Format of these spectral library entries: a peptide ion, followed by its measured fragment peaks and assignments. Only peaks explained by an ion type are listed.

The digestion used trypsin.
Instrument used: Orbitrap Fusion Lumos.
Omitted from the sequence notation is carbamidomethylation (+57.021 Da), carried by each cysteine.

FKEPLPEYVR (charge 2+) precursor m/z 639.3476
#1 120.081 = 4 "imm(F)"
#2 136.075 = 2 "imm(Y)"
#3 175.119 = 4 "y1"
#4 183.149 = 2 "internal PL-CO"
#5 211.144 = 2 "internal PL"
#6 227.102 = 1 "internal EP"
#7 240.134 = 5 "internal KE-H2O"
#8 258.145 = 1 "internal KE"
#9 259.144 = 1 "b2-NH3"
#10 276.170 = 17 "b2"
#11 387.201 = 5 "b3-H2O"
#12 390.166 = 2 "internal PEY"
#13 405.212 = 24 "b3"
#14 437.248 = 5 "y3"
#15 489.234 = 1 "internal PEYV"
#16 565.811 = 1 "y9²⁺"
#17 646.321 = 3 "y5-NH3"
#18 663.344 = 26 "y5"
#19 776.429 = 3 "y6"
#20 856.457 = 2 "y7-NH3"
#21 873.480 = 100 "y7"
#22 984.512 = 9 "y8-H2O"
#23 1002.523 = 39 "y8"
Assignment confidence: 99%

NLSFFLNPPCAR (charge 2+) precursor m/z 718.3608
#1 120.081 = 10 "imm(F)"
#2 175.119 = 4 "y1"
#3 183.112 = 5 "internal LS-H2O"
#4 200.139 = 34 "a2"
#5 201.122 = 2 "internal LS"
#6 207.112 = 4 "internal SF-CO"
#7 211.107 = 5 "b2-NH3"
#8 228.134 = 26 "b2"
#9 233.163 = 2 "internal FL-CO"
#10 235.106 = 5 "internal SF"
#11 246.155 = 2 "y2"
#12 261.160 = 3 "internal FL"
#13 267.148 = 2 "internal FF-CO"
#14 295.146 = 4 "internal FF"
#15 297.155 = 23 "b3-H2O"
#16 315.164 = 5 "b3"
#17 364.165 = 2 "internal SFF-H2O"
#18 375.201 = 3 "internal FLN"
#19 382.175 = 5 "internal SFF"
#20 406.184 = 1 "y3"
#21 426.179 = 1 "internal PPCA"
#22 486.213 = 2 "y4-NH3"
#23 495.257 = 2 "internal LSFF"
#24 503.238 = 5 "y4"
#25 583.264 = 12 "y5-NH3"
#26 591.296 = 1 "b5-H2O"
#27 592.280 = 2 "b5-NH3"
#28 600.291 = 100 "y5"
#29 609.300 = 3 "b5"
#30 697.308 = 4 "y6-NH3"
#31 704.378 = 1 "b6-H2O"
#32 714.332 = 44 "y6"
#33 722.383 = 1 "b6"
#34 827.417 = 32 "y7"
#35 974.486 = 41 "y8"
#36 1121.554 = 26 "y9"
#37 1208.584 = 39 "y10"
Assignment confidence: 99%